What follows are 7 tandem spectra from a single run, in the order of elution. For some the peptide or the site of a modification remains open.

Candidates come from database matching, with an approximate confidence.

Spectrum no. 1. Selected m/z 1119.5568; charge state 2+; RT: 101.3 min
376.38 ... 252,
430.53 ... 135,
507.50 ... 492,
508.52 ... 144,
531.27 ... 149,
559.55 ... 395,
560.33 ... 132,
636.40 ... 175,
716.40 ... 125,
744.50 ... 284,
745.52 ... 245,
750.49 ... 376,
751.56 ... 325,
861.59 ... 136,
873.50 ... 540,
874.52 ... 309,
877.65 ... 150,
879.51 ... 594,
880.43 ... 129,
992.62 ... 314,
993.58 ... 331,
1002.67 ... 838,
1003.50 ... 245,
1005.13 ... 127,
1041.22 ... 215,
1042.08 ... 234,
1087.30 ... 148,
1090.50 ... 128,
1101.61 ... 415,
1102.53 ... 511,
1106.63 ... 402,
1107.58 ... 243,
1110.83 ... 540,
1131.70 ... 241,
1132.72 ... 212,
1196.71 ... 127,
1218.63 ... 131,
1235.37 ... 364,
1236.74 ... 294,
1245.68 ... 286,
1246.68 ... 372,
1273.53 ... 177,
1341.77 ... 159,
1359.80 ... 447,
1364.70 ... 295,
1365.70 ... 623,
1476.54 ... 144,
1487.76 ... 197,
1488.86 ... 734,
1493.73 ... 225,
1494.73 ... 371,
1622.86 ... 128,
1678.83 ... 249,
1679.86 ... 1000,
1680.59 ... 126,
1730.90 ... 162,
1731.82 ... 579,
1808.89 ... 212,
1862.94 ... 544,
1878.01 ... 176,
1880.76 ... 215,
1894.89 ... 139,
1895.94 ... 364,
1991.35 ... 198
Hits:
#1 (+229.16)-LSEGQEEENLENEMK(+229.16) with an M+1 precursor [good]
#2 (+229.16)-LSEGQEEEN(+0.98)LENEMK(+229.16) [speculative]
Fragment assignments under the best match: 376.38 y1, 507.50 y2, 636.40 y3, 750.49 y4, 879.51 y5, 992.62 y6, 1106.63 y7, 1364.70 y9, 1493.73 y10, 1678.83 y12, 1894.89 y14, 430.53 b2, 559.55 b3, 744.50 b5, 873.50 b6, 1002.67 b7, 1131.70 b8, 1245.68 b9, 1487.76 b11, 1730.90 b13, 861.59 y5-H2O, 1218.63 y8-NH3, 1341.77 b10-NH3, 531.27 a3, 716.40 a5, 508.52 y2 isotope, 874.52 b6 isotope, 880.43 y5 isotope, 1003.50 b7 isotope, 1107.58 y7 isotope, 1132.72 b8 isotope

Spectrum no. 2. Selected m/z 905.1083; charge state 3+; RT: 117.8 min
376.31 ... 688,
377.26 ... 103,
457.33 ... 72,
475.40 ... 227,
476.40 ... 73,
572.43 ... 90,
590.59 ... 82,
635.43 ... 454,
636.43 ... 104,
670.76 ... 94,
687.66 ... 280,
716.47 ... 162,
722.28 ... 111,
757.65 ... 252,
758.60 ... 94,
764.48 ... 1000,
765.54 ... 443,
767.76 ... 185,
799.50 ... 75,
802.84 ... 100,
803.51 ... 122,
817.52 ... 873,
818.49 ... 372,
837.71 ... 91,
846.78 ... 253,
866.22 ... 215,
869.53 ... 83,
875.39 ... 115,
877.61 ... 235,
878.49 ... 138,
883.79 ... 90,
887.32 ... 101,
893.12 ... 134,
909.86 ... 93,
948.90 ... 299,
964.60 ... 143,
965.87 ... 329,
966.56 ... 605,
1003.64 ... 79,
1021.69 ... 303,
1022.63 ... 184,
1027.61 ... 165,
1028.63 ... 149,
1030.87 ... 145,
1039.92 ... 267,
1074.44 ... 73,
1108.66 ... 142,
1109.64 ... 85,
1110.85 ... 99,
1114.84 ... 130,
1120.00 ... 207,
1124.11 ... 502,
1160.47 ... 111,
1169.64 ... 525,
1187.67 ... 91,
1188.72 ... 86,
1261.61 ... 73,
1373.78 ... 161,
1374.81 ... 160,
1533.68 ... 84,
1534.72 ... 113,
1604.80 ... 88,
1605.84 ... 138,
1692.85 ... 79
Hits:
#1 (+229.16)-NIDGSTPLC(+57.02)DAC(+57.02)ASGSIEC(+57.02)VK(+229.16) with an M+1 precursor [good]
Fragment assignments: 376.31 y1, 475.40 y2, 635.43 y3, 764.48 y4, 877.61 y5, 964.60 y6, 1021.69 y7, 1108.66 y8, 590.59 y9++, 670.76 y10++, 948.90 y15++, 457.33 b2, 572.43 b3, 716.47 b5, 817.52 b6, 1027.61 b8, 1187.67 b9, 1373.78 b11, 687.66 b11++, 1533.68 b12, 767.76 b12++, 1604.80 b13, 802.84 b13++, 846.78 b14++, 875.39 b15++, 1039.92 b18++, 1003.64 y7-H2O, 799.50 b6-H2O, 965.87 b17-H2O++, 377.26 y1 isotope, 476.40 y2 isotope, 636.43 y3 isotope, 765.54 y4 isotope, 818.49 b6 isotope, 878.49 y5 isotope, 1022.63 y7 isotope, 1109.64 y8 isotope, 1188.72 b9 isotope, 1374.81 b11 isotope

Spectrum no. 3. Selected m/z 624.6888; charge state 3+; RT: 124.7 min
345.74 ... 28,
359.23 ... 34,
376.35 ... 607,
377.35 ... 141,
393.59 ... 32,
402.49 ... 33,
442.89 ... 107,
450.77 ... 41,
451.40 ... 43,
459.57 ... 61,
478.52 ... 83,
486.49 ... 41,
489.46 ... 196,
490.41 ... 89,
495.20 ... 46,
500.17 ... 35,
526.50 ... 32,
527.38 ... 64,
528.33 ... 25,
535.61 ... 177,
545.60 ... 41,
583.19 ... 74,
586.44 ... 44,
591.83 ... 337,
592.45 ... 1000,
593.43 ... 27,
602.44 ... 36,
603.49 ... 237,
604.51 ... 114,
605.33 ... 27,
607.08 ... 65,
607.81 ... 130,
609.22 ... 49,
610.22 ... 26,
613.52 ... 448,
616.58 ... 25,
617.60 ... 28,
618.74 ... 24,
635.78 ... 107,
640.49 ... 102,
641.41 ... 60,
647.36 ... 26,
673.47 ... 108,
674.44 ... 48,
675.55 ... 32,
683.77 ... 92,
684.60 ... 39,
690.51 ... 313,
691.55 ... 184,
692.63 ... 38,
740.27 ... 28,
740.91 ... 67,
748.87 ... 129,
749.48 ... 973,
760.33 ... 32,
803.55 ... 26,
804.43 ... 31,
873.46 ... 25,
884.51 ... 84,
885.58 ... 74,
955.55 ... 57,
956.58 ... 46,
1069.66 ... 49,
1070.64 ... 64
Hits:
#1 (+229.16)-EPALN(+0.98)EANLSNLK(+229.16) [good]
Precursor mass error: +2.1 ppm
Fragment assignments: 376.35 y1, 489.46 y2, 603.49 y3, 690.51 y4, 803.55 y5, 359.23 b1, 527.38 b3, 640.49 b4, 884.51 b6, 442.89 b6++, 955.55 b7, 478.52 b7++, 1069.66 b8, 535.61 b8++, 591.83 b9++, 635.78 b10++, 586.44 y3-NH3, 607.81 y9-H2O++, 673.47 y10++ or y4-NH3, 377.35 y1 isotope, 528.33 b3 isotope, 604.51 y3 isotope, 691.55 y4 isotope

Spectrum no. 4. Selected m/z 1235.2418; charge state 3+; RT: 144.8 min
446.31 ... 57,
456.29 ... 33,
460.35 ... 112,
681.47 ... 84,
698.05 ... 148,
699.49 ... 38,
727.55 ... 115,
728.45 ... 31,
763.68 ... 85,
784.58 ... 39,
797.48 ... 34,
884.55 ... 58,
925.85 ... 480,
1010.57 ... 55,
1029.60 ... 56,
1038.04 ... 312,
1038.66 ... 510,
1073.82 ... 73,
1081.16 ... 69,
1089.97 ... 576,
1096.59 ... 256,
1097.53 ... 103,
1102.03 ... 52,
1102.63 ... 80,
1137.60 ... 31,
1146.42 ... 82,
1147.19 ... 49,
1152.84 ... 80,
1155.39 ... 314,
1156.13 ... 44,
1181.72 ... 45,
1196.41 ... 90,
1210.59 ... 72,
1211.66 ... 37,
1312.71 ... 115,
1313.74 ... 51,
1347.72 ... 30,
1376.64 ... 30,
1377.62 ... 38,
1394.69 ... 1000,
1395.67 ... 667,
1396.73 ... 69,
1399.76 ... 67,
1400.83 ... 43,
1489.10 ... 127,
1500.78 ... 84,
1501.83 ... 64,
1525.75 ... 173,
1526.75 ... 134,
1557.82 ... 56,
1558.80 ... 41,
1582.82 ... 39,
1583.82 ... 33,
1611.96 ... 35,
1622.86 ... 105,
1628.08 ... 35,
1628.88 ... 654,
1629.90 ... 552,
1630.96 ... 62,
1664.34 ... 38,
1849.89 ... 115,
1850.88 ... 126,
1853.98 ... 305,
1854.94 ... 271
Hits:
#1 (+229.16)-TEPGIGPEGNMSTGAPQPN(+0.98)LMPSNPDSGMYSPSR [tentative]
#2 (+229.16)-TEPGIGPEGNMSTGAPQPNLMPSNPDSGMYSPSR with an M+1 precursor [speculative]
#3 (+229.16)-TEPGIGPEGNMSTGAPQ(+0.98)PNLMPSNPDSGMYSPSR [speculative]
#4 (+229.16)-TEPGIGPEGNMSTGAPQPNLMPSN(+0.98)PDSGMYSPSR [speculative]
Fragment assignments under the best match: 446.31 y4, 797.48 y7, 884.55 y8, 1096.59 y10, 1210.59 y11, 1394.69 y13, 698.05 y13++, 1525.75 y14, 763.68 y14++, 925.85 y17++, 1038.66 y19++, 1102.63 y21++, 1152.84 y22++, 1196.41 y23++, 1347.72 y26++, 1489.10 y29++, 1622.86 y32++, 460.35 b2, 727.55 b5, 784.58 b6, 1010.57 b8, 1181.72 b10, 1312.71 b11, 1399.76 b12, 1500.78 b13, 1557.82 b14, 1628.88 b15, 1853.98 b17, 1089.97 b20++, 1155.39 b21++, 1376.64 y13-H2O, 1377.62 y13-NH3, 1029.60 y19-H2O++, 1081.16 b20-H2O++, 1664.34 b31-H2O++, 699.49 a5, 728.45 b5 isotope, 1097.53 y10 isotope, 1211.66 y11 isotope, 1313.74 b11 isotope, 1395.67 y13 isotope, 1400.83 b12 isotope, 1501.83 b13 isotope, 1526.75 y14 isotope, 1558.80 b14 isotope, 1854.94 b17 isotope

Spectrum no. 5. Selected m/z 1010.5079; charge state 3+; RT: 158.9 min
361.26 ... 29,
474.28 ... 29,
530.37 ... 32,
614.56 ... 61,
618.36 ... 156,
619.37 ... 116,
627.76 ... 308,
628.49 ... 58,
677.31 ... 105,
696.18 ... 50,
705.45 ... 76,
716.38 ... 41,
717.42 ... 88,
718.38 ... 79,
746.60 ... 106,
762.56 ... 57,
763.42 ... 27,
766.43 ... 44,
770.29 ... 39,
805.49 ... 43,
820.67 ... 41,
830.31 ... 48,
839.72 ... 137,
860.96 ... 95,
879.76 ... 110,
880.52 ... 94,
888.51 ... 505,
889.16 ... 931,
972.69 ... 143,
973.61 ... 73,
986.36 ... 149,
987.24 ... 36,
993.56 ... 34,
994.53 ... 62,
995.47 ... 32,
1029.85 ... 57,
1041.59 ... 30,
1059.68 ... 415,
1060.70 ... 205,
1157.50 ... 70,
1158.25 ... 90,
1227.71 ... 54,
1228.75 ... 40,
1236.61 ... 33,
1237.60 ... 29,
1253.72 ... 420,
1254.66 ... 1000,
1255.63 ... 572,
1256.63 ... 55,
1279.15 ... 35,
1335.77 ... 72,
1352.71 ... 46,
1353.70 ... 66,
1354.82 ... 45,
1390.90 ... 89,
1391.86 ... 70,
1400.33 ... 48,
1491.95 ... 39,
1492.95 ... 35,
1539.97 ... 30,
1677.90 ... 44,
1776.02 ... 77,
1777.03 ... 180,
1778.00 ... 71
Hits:
#1 (+229.16)-TSSISGPLSPAYTGQVPYNYN(+0.98)QLEGR [tentative]
#2 (+229.16)-TSSISGPLSPAYTGQVPYN(+0.98)YNQLEGR [speculative]
#3 (+229.16)-TSSISGPLSPAYTGQVPYNYNQ(+0.98)LEGR [speculative]
#4 (+229.16)-TSSISGPLSPAYTGQ(+0.98)VPYNYNQLEGR [speculative]
Fragment assignments under the best match: 361.26 y3, 474.28 y4, 717.42 y6, 880.52 y7, 994.53 y8, 1254.66 y10, 627.76 y10++, 1353.70 y11, 677.31 y11++, 820.67 y14++, 986.36 y17++, 1029.85 y18++, 618.36 b4, 705.45 b5, 762.56 b6, 972.69 b8, 1059.68 b9, 1227.71 b11, 1491.95 b13, 746.60 b13++, 1776.02 b16, 888.51 b16++, 1236.61 y10-H2O, 1041.59 b9-H2O, 879.76 b16-H2O++, 1390.90 b12 or b24-H2O++, 763.42 b6 isotope, 973.61 b8 isotope, 995.47 y8 isotope, 1060.70 b9 isotope, 1228.75 b11 isotope, 1255.63 y10 isotope, 1354.82 y11 isotope, 1492.95 b13 isotope

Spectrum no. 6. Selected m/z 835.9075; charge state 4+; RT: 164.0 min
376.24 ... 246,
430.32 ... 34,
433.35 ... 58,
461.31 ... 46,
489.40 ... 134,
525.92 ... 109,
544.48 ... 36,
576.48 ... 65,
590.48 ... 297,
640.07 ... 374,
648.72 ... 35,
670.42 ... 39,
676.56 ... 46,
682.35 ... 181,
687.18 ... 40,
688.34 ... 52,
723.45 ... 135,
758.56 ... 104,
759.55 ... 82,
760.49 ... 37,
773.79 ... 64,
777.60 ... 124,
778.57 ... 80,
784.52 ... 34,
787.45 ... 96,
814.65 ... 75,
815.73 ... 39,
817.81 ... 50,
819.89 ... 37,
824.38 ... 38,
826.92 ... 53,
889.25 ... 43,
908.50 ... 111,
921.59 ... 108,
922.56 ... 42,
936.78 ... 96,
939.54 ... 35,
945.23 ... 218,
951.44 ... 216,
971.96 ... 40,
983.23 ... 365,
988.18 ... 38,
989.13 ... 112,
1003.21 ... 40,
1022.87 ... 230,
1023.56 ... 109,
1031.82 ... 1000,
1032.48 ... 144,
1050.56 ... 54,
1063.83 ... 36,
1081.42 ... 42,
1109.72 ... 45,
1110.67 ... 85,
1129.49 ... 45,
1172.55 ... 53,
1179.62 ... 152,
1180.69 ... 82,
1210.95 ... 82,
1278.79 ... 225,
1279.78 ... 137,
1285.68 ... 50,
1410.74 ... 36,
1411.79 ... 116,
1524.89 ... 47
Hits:
#1 (+229.16)-LAEGSAYEEVPTSM(+15.99)MYSENDISNSIK(+229.16) with an M+1 precursor [tentative]
#2 (+229.16)-LAEGSAYEEVPTSMM(+15.99)YSENDISNSIK(+229.16) with an M+1 precursor [tentative]
Fragment assignments under the best match: 376.24 y1, 489.40 y2, 576.48 y3, 777.60 y5, 889.25 y13++, 983.23 y15++, 1031.82 y16++, 758.56 b6, 921.59 b7, 1050.56 b8, 525.92 b8++, 1179.62 b9, 590.48 b9++, 1278.79 b10, 640.07 b10++, 1003.21 b16++, 778.57 y5 isotope, 922.56 b7 isotope, 1180.69 b9 isotope, 1279.78 b10 isotope

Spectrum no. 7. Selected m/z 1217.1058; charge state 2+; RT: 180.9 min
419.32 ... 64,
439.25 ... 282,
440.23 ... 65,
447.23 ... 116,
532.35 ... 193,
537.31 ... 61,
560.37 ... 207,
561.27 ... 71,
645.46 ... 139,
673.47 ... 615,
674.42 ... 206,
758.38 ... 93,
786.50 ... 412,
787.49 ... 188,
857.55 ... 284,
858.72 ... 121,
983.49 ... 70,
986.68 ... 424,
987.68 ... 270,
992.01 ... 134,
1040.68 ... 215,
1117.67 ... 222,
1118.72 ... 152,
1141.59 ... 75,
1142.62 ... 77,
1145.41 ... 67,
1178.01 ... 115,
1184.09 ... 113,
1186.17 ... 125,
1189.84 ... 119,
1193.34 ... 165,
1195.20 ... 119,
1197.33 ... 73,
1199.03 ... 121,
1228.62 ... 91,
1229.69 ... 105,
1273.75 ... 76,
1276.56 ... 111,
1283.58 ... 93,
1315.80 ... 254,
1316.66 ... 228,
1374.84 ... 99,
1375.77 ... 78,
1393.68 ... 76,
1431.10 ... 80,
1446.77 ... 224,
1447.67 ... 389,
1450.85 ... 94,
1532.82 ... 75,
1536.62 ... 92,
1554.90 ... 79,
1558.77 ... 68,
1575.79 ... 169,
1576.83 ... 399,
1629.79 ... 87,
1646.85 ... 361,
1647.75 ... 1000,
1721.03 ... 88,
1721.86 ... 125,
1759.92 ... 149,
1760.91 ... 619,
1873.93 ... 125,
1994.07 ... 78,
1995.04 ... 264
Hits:
#1 (+229.16)-GC(+57.02)LLIAEMSSTGSLATGDYTR with an M+1 precursor [firm]
Fragment assignments: 439.25 y3, 983.49 y9, 1040.68 y10, 1141.59 y11, 1228.62 y12, 1315.80 y13, 1446.77 y14, 1575.79 y15, 1646.85 y16, 1759.92 y17, 447.23 b2, 560.37 b3, 673.47 b4, 786.50 b5, 857.55 b6, 986.68 b7, 1117.67 b8, 1721.03 b15, 1994.07 b18, 537.31 y4-NH3, 1558.77 y15-NH3, 1629.79 y16-NH3, 1273.75 b10-H2O, 1374.84 b11-H2O, 419.32 a2, 532.35 a3, 645.46 a4, 440.23 y3 isotope, 561.27 b3 isotope, 674.42 b4 isotope, 787.49 b5 isotope, 858.72 b6 isotope, 987.68 b7 isotope, 1118.72 b8 isotope, 1316.66 y13 isotope

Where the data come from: The sample was sourced from Homo sapiens. The study develops small-molecule molecular glues that reprogram the CRL4-CRBN E3 ligase to degrade the Treg transcription factor Helios. Global proteomics in Jurkat cells treated with DMSO (triplicate) or 1 µM of compound ALV1 or ALV2 for 4 hours assesses degradation selectivity, with all conditions multiplexed in one TMT 11-plex pool analysed as 24 fractions. Experimental condition: run type: fraction series; strain: Jurkat; material: cells; health: T-cell acute lymphoblastic leukemia cell line; time: 4 hours; tmt channels: vehicle (DMSO) x3, ALV1 1 µM, ALV2 1 µM; fraction: 19. The sample was digested using trypsin. Fragmentation by CID; spectra measured on Orbitrap Fusion Lumos. Expect fragment mass errors of up to 0.5 m/z.